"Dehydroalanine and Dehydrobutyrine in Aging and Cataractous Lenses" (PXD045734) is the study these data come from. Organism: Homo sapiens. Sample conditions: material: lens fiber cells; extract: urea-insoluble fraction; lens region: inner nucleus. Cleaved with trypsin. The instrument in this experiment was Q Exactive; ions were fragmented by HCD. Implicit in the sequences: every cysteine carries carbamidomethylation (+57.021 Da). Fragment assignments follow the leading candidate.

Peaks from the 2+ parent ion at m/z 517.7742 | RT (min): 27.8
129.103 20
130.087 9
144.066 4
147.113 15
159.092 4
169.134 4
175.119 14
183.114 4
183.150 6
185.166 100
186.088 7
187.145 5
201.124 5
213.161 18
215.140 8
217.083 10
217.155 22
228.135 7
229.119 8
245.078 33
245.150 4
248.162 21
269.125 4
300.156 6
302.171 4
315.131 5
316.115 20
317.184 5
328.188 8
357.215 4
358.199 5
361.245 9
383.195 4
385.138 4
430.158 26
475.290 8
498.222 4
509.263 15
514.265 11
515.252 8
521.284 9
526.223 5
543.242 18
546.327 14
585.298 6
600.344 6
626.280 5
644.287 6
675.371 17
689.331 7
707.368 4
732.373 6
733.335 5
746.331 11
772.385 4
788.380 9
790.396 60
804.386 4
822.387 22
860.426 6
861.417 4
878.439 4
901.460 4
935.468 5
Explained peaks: 175.119 y1 +R, 521.284 y4 +AFQ, 878.439 y7 +Q(deam)LD, 514.265 b4, 585.298 b5 +A, 732.373 b6 +F, 860.426 b7 +Q, 861.417 y7-NH3, 269.125 b2-NH3, 509.263 precursor-NH3(2+)
Sequence: RQ(deam)LDAFQR
P(correct): 0.70
Precursor neutral mass: 1033.534 Da